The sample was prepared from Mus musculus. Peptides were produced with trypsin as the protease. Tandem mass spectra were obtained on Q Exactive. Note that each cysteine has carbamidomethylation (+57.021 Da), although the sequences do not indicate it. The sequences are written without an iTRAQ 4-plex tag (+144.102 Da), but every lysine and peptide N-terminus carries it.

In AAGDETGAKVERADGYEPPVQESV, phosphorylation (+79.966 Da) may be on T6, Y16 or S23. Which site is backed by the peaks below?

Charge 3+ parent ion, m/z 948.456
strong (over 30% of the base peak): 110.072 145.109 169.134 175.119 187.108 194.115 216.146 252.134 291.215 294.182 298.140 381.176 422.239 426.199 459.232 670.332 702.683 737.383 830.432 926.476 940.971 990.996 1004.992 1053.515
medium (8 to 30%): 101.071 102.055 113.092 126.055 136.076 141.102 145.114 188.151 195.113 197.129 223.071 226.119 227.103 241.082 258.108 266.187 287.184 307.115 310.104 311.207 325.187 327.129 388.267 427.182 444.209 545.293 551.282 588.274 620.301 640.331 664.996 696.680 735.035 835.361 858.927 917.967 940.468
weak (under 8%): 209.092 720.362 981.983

y7 at 835.361, b16(2+) at 940.468 and b18(2+) at 1053.515 will fit S23 but will not fit Y16. The evidence from b14(2+) at 830.432, b17(2+) at 1004.992 and b18(2+) at 1053.515 fits S23 and not T6. The peptide is AAGDETGAKVERADGYEPPVQES(ph)V, with the modification on S23.

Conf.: 0.90
Identified fragments: imm. Q (101.071), imm. E (102.055), imm. Y (136.076), tag ion (145.109), y2-H3PO4 (187.108), a1 (188.151), b1 (216.146), b2 (287.184), PPV internal (294.182), PVQ internal (325.187), PPVQ internal (422.239), y4-H3PO4 (444.209), b4 (459.232), b9(2+) (545.293), PPVQE internal (551.282), b5 (588.274), y6-H3PO4 (640.331), y7-H3PO4 (737.383), b14(2+) (830.432), y7 (835.361), b16(2+) (940.468), b16(2+) M+1 (940.971), b17(2+) (1004.992), b18(2+) (1053.515)